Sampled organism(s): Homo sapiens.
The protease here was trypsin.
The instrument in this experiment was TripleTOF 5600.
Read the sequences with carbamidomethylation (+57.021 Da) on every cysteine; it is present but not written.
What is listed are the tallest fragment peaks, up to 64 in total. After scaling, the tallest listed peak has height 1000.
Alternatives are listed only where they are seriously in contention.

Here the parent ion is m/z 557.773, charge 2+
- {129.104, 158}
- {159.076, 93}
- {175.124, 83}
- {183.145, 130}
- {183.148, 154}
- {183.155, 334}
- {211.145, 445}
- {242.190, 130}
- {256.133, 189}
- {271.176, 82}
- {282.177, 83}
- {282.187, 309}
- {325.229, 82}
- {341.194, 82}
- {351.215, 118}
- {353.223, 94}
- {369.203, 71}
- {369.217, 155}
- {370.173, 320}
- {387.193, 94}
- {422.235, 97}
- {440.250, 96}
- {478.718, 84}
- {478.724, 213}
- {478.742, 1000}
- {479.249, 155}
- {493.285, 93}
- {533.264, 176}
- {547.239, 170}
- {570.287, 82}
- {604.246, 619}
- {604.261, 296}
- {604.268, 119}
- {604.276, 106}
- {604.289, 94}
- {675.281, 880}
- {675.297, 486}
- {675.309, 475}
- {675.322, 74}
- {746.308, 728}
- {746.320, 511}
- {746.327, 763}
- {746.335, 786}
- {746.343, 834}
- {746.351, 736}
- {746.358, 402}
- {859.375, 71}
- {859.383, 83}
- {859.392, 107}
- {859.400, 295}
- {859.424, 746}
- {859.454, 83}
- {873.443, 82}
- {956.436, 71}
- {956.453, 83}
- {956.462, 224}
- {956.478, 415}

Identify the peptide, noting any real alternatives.
  SAPLAAGCPDR: 0.99

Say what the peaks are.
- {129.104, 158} unknown
- {159.076, 93} b(2)
- {175.124, 83} unknown
- {183.145, 130} unknown
- {183.148, 154} unknown
- {183.155, 334} unknown
- {211.145, 445} unknown
- {242.190, 130} unknown
- {256.133, 189} b(3)
- {271.176, 82} unknown
- {282.177, 83} unknown
- {282.187, 309} unknown
- {325.229, 82} unknown
- {341.194, 82} unknown
- {351.215, 118} unknown
- {353.223, 94} unknown
- {369.203, 71} unknown
- {369.217, 155} b(4)
- {370.173, 320} y(3)-NH3
- {387.193, 94} y(3)
- {422.235, 97} b(5)-H2O
- {440.250, 96} b(5)
- {478.718, 84} unknown
- {478.724, 213} unknown
- {478.742, 1000} y(9) 2+
- {479.249, 155} unknown
- {493.285, 93} b(6)-H2O
- {533.264, 176} unknown
- {547.239, 170} y(4)
- {570.287, 82} unknown
- {604.246, 619} y(5)
- {604.261, 296} unknown
- {604.268, 119} unknown
- {604.276, 106} unknown
- {604.289, 94} unknown
- {675.281, 880} y(6)
- {675.297, 486} unknown
- {675.309, 475} unknown
- {675.322, 74} unknown
- {746.308, 728} unknown
- {746.320, 511} unknown
- {746.327, 763} y(7)
- {746.335, 786} unknown
- {746.343, 834} unknown
- {746.351, 736} unknown
- {746.358, 402} unknown
- {859.375, 71} unknown
- {859.383, 83} unknown
- {859.392, 107} unknown
- {859.400, 295} y(8)
- {859.424, 746} unknown
- {859.454, 83} unknown
- {873.443, 82} unknown
- {956.436, 71} unknown
- {956.453, 83} unknown
- {956.462, 224} y(9)
- {956.478, 415} unknown

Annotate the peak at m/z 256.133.
The ion b(3) gives the peak at m/z 256.133; it corresponds to the first 3 residues (SAP), charge 1+.

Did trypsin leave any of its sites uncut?
The peptide contains none.

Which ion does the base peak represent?
m/z 478.742 is y(9) 2+: the last 9 residues (PLAAGCPDR), charge 2+.